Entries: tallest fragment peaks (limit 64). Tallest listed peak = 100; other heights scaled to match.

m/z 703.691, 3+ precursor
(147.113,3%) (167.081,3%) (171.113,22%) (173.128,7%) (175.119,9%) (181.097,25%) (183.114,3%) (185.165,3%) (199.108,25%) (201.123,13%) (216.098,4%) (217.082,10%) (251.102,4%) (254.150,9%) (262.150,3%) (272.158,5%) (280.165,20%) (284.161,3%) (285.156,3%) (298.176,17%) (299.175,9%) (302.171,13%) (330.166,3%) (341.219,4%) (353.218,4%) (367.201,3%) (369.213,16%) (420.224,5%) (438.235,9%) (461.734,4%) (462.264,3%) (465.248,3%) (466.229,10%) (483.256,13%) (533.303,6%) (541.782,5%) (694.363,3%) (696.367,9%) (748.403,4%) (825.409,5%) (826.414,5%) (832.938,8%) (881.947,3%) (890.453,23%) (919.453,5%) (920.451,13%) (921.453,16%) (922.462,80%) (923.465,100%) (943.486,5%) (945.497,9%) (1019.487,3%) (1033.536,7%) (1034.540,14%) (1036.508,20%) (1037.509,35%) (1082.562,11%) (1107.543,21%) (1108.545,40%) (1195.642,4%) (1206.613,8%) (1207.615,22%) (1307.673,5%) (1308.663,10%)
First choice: TN[+0.9840]IDGAQNVIHGAITNNVEK (0.85)
Calculated monoisotopic mass: 2108.0498 Da | Cleavages seen: 7 of 19 | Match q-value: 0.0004 | Protein: Polysaccharide biosynthesis protein CapD (Pden_0093, A1AY66) | Protein positions: 100-119 | Observed mass: 2108.051 Da
Assignments: 147.11 is y1; 217.08 is b2; 302.17 is a3; 330.17 is b3; 541.78 is y10²⁺; 696.37 is y13-NH3²⁺; 832.94 is y16²⁺; 881.95 is y17-NH3²⁺; 890.45 is y17²⁺; 945.50 is y9; 1082.56 is y10; 1195.64 is y11

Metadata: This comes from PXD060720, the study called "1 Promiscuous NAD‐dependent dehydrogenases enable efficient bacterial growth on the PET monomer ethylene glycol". This sample is of Paracoccus denitrificans SD1 origin. The sample: material: cells. The sample was digested using trypsin. Instrument: Orbitrap Exploris 480; fragmentation: HCD.